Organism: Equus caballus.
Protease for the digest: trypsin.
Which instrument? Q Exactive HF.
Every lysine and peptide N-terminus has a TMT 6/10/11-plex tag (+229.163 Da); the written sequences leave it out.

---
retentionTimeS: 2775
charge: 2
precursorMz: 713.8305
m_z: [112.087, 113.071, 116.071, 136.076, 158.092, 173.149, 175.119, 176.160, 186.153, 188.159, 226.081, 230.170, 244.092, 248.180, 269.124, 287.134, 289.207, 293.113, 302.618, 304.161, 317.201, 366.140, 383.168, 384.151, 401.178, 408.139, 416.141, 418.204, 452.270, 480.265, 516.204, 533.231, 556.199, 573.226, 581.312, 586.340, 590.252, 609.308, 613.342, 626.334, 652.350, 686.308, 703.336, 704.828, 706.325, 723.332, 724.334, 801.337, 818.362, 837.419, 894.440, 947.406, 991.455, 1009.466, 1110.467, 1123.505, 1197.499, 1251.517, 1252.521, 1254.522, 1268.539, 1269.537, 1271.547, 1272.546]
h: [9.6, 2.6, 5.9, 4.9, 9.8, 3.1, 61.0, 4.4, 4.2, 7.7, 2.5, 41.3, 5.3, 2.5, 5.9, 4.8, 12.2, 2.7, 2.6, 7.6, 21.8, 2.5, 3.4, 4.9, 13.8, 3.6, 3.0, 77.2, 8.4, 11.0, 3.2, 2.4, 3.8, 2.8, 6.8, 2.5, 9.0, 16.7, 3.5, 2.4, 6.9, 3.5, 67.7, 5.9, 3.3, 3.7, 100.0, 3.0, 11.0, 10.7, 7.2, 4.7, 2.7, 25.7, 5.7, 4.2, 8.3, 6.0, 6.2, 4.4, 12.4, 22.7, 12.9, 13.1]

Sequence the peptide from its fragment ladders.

The precursor at m/z 713.8305, charge 2+, has a neutral mass of 1425.646 Da.

The y ladder begins at 19.018 (water plus a proton) and is read from the C-terminus:
y1 175.119: +156.101 = R
y2 304.161: +129.042 = E
y3 418.204: +114.043 = N
y4 533.231: +115.027 = D
y5 590.252: +57.021 = G
y6 703.336: +113.084 = L/I
y7 818.362: +115.026 = D
y8 947.406: +129.044 = E
y9 1110.467: +163.061 = Y
Last y ion to MH+: 316.19 = S with the terminal +229.16

With a proton (1.007) as the starting point, the b ladder from the N-terminus reads:
b1 317.201: +316.194 = S with the terminal +229.16
b2 480.265: +163.064 = Y
b3 609.308: +129.043 = E
b4 724.334: +115.026 = D
b5 837.419: +113.085 = L/I
b6 894.440: +57.021 = G
b7 1009.466: +115.026 = D
b8 1123.505: +114.039 = N
Whole peptide (MH+, less water) minus the last b ion: 285.14 = perhaps E + R, or V + W (order unknown)

The peptide SYEDIGDNER is the match, with a theoretical mass of 1425.657 Da. Telling L from I takes more than these masses.

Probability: 0.99
Ions assigned: 112.087 [imm(R-NH3)], 136.076 [imm(Y)], 158.092 [y1-NH3], 175.119 [y1], 226.081 [internal NE-H2O], 230.170 [whole tag], 244.092 [internal NE], 287.134 [y2-NH3], 289.207 [a1], 293.113 [internal YE], 304.161 [y2], 317.201 [b1], 401.178 [y3-NH3], 408.139 [internal YED], 416.141 [internal GDNE], 418.204 [y3], 452.270 [a2], 480.265 [b2], 516.204 [y4-NH3], 533.231 [y4], 573.226 [y5-NH3], 581.312 [a3], 590.252 [y5], 609.308 [b3], 686.308 [y6-NH3], 703.336 [y6], 704.828 [precursor-H2O^2+], 706.325 [b4-H2O], 724.334 [b4], 801.337 [y7-NH3], 818.362 [y7], 837.419 [b5], 894.440 [b6], 947.406 [y8], 991.455 [b7-H2O], 1009.466 [b7], 1110.467 [y9], 1123.505 [b8]